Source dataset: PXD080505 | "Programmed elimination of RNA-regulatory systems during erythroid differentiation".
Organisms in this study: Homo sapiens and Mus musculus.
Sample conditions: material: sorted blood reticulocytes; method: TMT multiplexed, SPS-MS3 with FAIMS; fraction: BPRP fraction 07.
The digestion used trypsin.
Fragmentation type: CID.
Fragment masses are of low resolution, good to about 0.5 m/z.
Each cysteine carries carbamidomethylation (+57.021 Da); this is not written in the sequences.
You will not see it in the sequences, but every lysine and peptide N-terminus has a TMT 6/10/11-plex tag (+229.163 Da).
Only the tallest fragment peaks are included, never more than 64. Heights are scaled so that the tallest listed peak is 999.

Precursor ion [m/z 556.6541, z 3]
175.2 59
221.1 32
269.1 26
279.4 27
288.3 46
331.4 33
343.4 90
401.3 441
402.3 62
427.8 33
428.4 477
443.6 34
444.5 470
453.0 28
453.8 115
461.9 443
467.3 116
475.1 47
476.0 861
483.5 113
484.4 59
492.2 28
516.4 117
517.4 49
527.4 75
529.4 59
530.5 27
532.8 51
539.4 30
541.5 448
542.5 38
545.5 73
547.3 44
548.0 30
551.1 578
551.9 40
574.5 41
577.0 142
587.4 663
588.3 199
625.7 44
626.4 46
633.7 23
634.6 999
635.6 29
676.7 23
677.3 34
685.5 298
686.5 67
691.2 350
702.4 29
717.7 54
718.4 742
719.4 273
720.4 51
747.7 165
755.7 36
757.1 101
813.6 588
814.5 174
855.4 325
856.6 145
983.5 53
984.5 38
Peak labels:
y1+ +R 175.2
y2+ +L 288.3
y3+ +L 401.3
y4+ +D 516.4
y5+ +A 587.4
y6+ +M 718.4
y7+ +H 855.4
y7++ 428.4
y8+ +Q 983.5
y8++ 492.2
b1+ +T 331.4
b4+ +LLQ 685.5
b4++ 343.4
b5+ +Q 813.6
b6++ +H 476.0
b7++ +M 541.5
b8++ +A 577.0
b9++ +D 634.6
b10++ +L 691.2
b11++ +L 747.7
y8-H2O++ 483.5
b3-H2O+ 539.4
a3+ 529.4
b6-NH3++ or b6-H2O++ 467.3
y3+ isotope 402.3
y4+ isotope 517.4
y5+ isotope 588.3
b4+ isotope 686.5
y6+ isotope 719.4
b5+ isotope 814.5
y8+ isotope 984.5
Hits:
1. TLLQQHMADLLR | 0.99
Modified residues: only the fixed ones
Theoretical neutral mass: 1666.9392 Da
Mass error: +0.8 ppm
Bonds covered: 9 of 11
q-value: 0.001
Taxon: Mus musculus
Peptide ends: one end was not made by the enzyme